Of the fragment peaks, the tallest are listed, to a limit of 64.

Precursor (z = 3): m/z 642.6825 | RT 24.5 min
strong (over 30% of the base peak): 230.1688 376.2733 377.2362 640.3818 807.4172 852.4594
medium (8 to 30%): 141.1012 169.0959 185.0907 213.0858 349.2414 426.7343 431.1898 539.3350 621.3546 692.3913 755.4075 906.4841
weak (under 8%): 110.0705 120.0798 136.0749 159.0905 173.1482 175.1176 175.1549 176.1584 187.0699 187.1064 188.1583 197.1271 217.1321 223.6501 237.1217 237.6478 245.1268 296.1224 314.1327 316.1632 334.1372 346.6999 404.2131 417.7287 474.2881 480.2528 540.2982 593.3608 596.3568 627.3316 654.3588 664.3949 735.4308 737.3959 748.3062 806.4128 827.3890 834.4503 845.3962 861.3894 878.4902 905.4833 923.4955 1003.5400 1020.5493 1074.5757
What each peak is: 376.2733 (y1), 539.3350 (y2), 640.3818 (y3), 755.4075 (y4), 852.4594 (y5), 426.7343 (y5(2+)), 923.4955 (y6), 1020.5493 (y7), 377.2362 (b1), 474.2881 (b2), 621.3546 (b3), 692.3913 (b4), 807.4172 (b5), 906.4841 (b6), 1003.5400 (b7), 1074.5757 (b8), 737.3959 (y4-H2O), 834.4503 (y5-H2O), 417.7287 (y5-H2O(2+)), 905.4833 (y6-H2O), 349.2414 (a1), 593.3608 (a3), 664.3949 (a4), 878.4902 (a6), 141.1012 (PA-CO internal), 169.0959 (PA internal), 185.0907 (PD-CO internal), 187.0699 (AD internal), 197.1271 (VP internal), 213.0858 (PD internal), 217.1321 (PF-CO internal), 245.1268 (PF internal), 296.1224 (PDT-H2O internal), 314.1327 (PDT internal), 316.1632 (PFA internal), 334.1372 (FAD internal), 431.1898 (PFAD internal), 120.0798 (imm. F), 136.0749 (imm. Y), 230.1688 (intact tag)
Ranked matches: {"[TMT6plex]-FPFADVPAPDTYK[TMT6plex]": "very strong"}
Modified residues: a TMT 6/10/11-plex tag on the N-terminus and a TMT 6/10/11-plex tag on K13; Chemical formula: C87[13C]8H138N16[15N]2O24; Theoretical neutral mass: 1925.0340 Da; Matched intensity: 92%; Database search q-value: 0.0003; Precursor neutral mass: 1925.026 Da

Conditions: The proteins were cleaved with trypsin. Spectra were acquired by HCD fragmentation.